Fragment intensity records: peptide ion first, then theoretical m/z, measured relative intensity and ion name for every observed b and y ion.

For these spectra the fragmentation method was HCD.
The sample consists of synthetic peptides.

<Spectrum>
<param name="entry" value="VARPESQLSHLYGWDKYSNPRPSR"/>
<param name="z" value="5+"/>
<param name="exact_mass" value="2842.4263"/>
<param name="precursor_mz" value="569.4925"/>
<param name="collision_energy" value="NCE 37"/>
<mz>171.113 175.119 262.151 277.158 306.682 320.674 327.214 359.204 363.704 368.868 384.704 407.220 441.246 469.237 480.253 484.762 488.244 488.752 542.279 542.599 552.799 553.291 553.309 580.294 580.622 609.833 610.313 612.358 623.320 625.980 640.341 654.990 691.365 692.685 703.352 719.875 731.863 764.382 768.400 813.395 869.937 870.429 881.484 938.466 968.516 981.982 1105.575</mz>
<RelativeIntensity>61 151 10 48 84 43 112 217 40 28 40 311 14 20 44 26 59 999 14 78 733 766 766 72 60 133 378 79 25 138 142 71 42 17 101 75 410 20 311 569 251 310 87 21 175 19 34</RelativeIntensity>
<ann>"b2" "y1" "y2" "b5++" "y5++" "b6++" "b3" "y3" "y6++" "y9+++" "b7++" "y7++" "b8++" "y11+++" "b13+++" "b9++" "y12+++" "y8++" "b14+++" "y13+++" "y9++" "b10++" "b5" "y14+++" "b15+++" "b11++" "y10++" "y5" "b16+++" "y15+++" "b6" "y16+++" "b12++" "y17+++" "y11++" "b13++" "y12++" "y19+++" "b7" "y13++" "y14++" "b15++" "b8" "y15++" "b9" "y16++" "b10"</ann>
</Spectrum>

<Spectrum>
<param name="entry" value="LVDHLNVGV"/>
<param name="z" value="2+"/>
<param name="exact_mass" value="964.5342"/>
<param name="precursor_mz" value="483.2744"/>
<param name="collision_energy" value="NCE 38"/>
<mz>118.086 175.108 213.160 274.176 289.668 328.187 346.690 465.246 578.330 638.362 692.373 753.389 791.441 848.462</mz>
<RelativeIntensity>799 846 95 38 19 34 95 776 636 9 999 13 76 65</RelativeIntensity>
<ann>"y1" "y2" "b2" "y3" "b5++" "b3" "b6++" "b4" "b5" "y6" "b6" "y7" "b7" "b8"</ann>
</Spectrum>

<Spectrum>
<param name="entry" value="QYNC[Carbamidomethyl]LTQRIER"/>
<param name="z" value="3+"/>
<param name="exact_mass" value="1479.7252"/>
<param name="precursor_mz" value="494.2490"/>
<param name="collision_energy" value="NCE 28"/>
<mz>175.119 287.177 292.129 304.162 351.206 401.730 406.172 417.246 458.272 538.287 595.309 653.814 676.841</mz>
<RelativeIntensity>72 55 27 26 133 648 89 25 467 578 999 7 220</RelativeIntensity>
<ann>"y1" "y4++" "b2" "y2" "y5++" "y6++" "b3" "y3" "y7++" "y8++" "y9++" "b10++" "y10++"</ann>
</Spectrum>